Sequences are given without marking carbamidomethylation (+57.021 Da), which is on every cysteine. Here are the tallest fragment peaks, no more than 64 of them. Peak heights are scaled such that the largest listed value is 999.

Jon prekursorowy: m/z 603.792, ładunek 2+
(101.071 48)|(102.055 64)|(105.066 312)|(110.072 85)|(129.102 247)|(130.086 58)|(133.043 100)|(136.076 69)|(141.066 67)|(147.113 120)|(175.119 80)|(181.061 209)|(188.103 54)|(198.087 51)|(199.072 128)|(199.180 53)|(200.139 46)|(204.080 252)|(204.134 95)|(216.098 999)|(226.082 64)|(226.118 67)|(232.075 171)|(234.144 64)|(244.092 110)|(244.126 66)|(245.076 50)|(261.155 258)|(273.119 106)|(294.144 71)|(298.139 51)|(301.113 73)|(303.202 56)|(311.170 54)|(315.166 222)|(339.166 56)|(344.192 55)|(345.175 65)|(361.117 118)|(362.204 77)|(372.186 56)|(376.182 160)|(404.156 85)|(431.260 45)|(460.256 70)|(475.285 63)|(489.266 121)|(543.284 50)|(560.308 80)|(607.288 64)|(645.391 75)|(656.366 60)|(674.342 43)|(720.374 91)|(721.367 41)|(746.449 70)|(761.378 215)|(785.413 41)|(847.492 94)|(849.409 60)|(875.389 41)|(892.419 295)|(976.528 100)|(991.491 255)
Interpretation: SQVMSNALDNK
Match probability: 0.99
Elemental formula: C48H83N15O19S; Calculated mass: 1205.5710 Da; Measured neutral mass: 1205.569 Da; Peptide ends: one end was not made by the enzyme
Ion assignments: y1 = 147.113 | y2 = 261.155 | y3 = 376.182 | y4 = 489.266 | y5 = 560.308 | y6 = 674.342 | y7 = 761.378 | y8 = 892.419 | y9 = 991.491 | b2 = 216.098 | b3 = 315.166 | y1-H2O = 129.102 | y1-NH3 = 130.086 | y2-NH3 = 244.126 | y7-H2O^2 = 372.186 | y8-NH3 = 875.389 | b2-H2O = 198.087 | b2-NH3 = 199.072 | b3-NH3 = 298.139 | a2 = 188.103 | int SNA = 273.119 | int MSNA = 404.156 | Imm-Q = 101.071

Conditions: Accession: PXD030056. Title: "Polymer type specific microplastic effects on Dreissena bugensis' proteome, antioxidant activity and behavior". The sample derives from Dreissena rostriformis bugensis. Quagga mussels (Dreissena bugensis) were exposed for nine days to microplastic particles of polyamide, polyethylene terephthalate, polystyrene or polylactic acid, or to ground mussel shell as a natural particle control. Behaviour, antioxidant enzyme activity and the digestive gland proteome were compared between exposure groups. Experimental condition: material: digestive gland. The digestion used trypsin. Instrument for these spectra: Q Exactive HF-X.